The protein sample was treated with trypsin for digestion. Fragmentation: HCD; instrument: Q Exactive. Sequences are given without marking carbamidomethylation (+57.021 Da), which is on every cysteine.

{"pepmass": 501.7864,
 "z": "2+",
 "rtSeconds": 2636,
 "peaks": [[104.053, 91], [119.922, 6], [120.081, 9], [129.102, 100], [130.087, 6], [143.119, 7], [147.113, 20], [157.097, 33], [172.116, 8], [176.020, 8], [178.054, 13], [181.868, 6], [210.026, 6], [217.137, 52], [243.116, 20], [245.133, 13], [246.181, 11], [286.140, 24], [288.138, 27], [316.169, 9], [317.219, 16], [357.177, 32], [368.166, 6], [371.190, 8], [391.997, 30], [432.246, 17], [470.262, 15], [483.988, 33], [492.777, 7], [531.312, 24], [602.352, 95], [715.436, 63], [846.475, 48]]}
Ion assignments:
m/z 129.102: a2
m/z 602.352: y6
m/z 104.053: Imm-M
m/z 715.436: y7
m/z 217.137: int ML-CO
m/z 846.475: y8
m/z 157.097: b2
m/z 357.177: int AVDA
m/z 288.138: b3
m/z 531.312: y5
m/z 286.140: int AVD
m/z 147.113: y1
m/z 432.246: y4
m/z 317.219: y3
m/z 245.133: int ML
m/z 246.181: y2
m/z 316.169: int MLA
m/z 492.777: precursor-H2O^2+
m/z 130.087: y1-NH3
Candidate peptides:
  GVMLAVDAVK [firm, 99%]
Modifications: none
Neutral mass: 1001.558 Da
Order taken from the database: G1-V2